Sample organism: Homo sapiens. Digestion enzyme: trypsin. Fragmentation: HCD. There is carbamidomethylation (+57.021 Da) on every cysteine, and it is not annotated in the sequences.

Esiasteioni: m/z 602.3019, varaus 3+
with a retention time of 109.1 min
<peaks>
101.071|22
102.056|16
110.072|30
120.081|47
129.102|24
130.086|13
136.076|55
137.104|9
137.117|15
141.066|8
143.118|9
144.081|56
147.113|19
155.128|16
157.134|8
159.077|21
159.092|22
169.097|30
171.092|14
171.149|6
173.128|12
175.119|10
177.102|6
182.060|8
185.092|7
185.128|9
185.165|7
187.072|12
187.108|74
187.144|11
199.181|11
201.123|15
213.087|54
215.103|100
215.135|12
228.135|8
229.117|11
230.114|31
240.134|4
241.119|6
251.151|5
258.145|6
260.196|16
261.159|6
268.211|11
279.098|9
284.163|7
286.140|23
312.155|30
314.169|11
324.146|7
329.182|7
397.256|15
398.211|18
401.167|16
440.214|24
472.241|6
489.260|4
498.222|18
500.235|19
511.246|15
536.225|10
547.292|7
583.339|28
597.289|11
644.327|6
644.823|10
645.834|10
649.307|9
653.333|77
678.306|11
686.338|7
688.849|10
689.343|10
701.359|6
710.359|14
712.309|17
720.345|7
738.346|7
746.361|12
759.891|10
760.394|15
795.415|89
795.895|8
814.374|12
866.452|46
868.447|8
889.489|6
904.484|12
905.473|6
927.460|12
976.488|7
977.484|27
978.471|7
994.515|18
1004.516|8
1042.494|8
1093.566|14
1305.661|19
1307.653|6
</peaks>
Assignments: 147.113 y1, 260.196 y2, 397.256 y3, 583.339 y4, 795.415 y6, 398.211 y6^2, 866.452 y7, 994.515 y8, 1093.566 y9, 547.292 y9^2, 1305.661 y11, 653.333 y11^2, 688.849 y12^2, 746.361 y13^2, 795.895 y14^2, 215.103 b2, 314.169 b3, 500.235 b5, 597.289 b6, 712.309 b7, 129.102 y1-H2O, 130.086 y1-NH3, 976.488 y8-H2O, 977.484 y8-NH3, 644.327 y11-H2O^2, 644.823 y11-NH3^2, 187.108 a2, 472.241 a5, 159.077 int(N[+0.9840]A-CO), 169.097 int(AP), 185.092 int(PD-CO), 187.072 int(N[+0.9840]A), 213.087 int(PD), 228.135 int(VQ), 251.151 int(HL), 286.140 int(VN[+0.9840]A), 312.155 int(PDV), 324.146 int(WH), 401.167 int(DVN[+0.9840]A), 440.214 int(PDVQ), 536.225 int(PDWH), 649.307 int(PDWHL), 101.071 Imm-Q, 110.072 Imm-H, 159.092 Imm-W
First choice: VDVN[+0.9840]APDVQAPDWHLK
Posterior probability: 99%
Elemental formula: C81H121N21O26
Calculated mass: 1803.8792 Da
Protein's organism: Homo sapiens
Measured neutral mass: 1803.884 Da
Residues the ladder does not order: V1-D2, P11-D12